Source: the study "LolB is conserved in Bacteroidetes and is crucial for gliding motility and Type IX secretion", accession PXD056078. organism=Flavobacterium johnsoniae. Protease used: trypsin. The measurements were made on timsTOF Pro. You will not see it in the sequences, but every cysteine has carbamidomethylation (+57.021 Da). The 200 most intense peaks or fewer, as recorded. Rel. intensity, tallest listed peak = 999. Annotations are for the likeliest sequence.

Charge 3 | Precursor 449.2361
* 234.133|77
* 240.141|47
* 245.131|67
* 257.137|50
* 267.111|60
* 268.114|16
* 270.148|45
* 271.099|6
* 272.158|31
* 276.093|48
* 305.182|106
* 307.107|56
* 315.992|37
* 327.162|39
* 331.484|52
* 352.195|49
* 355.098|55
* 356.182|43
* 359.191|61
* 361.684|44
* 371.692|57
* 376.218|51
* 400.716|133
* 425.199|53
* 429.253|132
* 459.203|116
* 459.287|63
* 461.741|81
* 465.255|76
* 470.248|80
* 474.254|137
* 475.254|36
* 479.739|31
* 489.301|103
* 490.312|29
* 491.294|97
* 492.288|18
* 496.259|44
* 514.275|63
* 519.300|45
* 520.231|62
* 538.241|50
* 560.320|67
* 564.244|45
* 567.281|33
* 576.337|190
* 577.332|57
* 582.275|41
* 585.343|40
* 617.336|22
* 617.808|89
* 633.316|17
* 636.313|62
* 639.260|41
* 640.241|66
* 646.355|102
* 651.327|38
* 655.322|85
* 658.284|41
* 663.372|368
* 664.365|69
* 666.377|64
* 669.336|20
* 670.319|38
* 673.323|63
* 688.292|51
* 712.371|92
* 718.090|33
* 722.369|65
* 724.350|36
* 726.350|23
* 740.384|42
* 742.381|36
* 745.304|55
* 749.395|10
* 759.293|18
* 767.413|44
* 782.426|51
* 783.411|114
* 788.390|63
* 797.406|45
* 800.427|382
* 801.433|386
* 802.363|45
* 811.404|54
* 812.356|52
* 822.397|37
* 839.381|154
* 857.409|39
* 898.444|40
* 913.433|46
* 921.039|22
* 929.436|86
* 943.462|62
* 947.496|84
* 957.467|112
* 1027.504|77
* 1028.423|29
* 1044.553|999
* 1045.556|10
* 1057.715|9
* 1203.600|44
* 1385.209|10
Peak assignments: 305.182 = y3 | 376.218 = y4 | 489.301 = y5 | 576.337 = y6 | 663.372 = y7 | 800.427 = y8 | 400.716 = y8²⁺ | 947.496 = y9 | 474.254 = y9²⁺ | 1044.553 = y10 | 857.409 = b8 | 359.191 = y4-NH3 | 782.426 = y8-H2O | 783.411 = y8-NH3 | 465.255 = y9-H2O²⁺ | 1027.504 = y10-NH3 | 514.275 = y10-NH3²⁺ | 839.381 = b8-H2O | 459.203 = int. FHSS | 669.336 = int. PFHSSI | 801.433 = y8 isotope | 1045.556 = y10 isotope
Call: LGMPFHSSIAASK
Estimated probability: 0.99
Other candidates: nothing close
Precursor error: +0.3 ppm
Share of listed intensity explained: 48%
Backbone bonds with an ion: 8 of 12
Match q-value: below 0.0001
Source protein: Oxidoreductase (BKM63_16820, A0A1J7BPN5)
Residues: 123-135
Order not fixed by the main ion series: L1-M3, A11-K13